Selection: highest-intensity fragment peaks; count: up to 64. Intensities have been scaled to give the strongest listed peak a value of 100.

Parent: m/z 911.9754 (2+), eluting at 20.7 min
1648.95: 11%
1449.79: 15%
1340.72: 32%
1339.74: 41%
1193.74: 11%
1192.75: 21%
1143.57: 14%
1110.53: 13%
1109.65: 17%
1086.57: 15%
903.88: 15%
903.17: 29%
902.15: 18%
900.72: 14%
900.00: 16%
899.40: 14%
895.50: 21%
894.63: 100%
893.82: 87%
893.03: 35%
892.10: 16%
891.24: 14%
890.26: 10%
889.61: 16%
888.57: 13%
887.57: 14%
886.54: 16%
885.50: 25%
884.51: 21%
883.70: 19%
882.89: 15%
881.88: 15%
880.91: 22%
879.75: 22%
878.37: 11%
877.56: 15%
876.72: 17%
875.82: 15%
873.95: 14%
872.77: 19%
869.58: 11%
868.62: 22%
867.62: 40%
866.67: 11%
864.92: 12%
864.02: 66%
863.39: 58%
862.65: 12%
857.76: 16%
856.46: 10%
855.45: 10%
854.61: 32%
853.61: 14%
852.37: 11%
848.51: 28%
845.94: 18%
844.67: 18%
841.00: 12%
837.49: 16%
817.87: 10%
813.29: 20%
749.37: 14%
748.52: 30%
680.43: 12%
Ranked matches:
1) VVERPVGPSAAEQEAQR - 0.99
Calculated monoisotopic mass: 1821.9333 Da; Explained intensity: 22%; Bond coverage: 8 of 16; Taxon: Chlamydomonas reinhardtii; Measured neutral mass: 1821.936 Da
Peak annotations:
- y10, 1086.57
- y11, 1143.57
- y13, 1339.74
- y14²⁺, 748.52
- y16²⁺, 862.65
- b6, 680.43
- b12, 1192.75
- b14, 1449.79
- b16, 1648.95
- y8-H2O, 884.51
- y8-NH3, 885.50
- parent-H2O²⁺, 903.17
- y8-NH3+i, 886.54
- b12+i, 1193.74
- y13+i, 1340.72

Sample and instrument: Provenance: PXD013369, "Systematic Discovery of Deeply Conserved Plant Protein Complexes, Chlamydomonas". Organism of origin: Chlamydomonas reinhardtii. Proteins were proteolysed with trypsin. Fragmentation | CID. Fragments were measured at unit resolution, so match them within 0.5 m/z.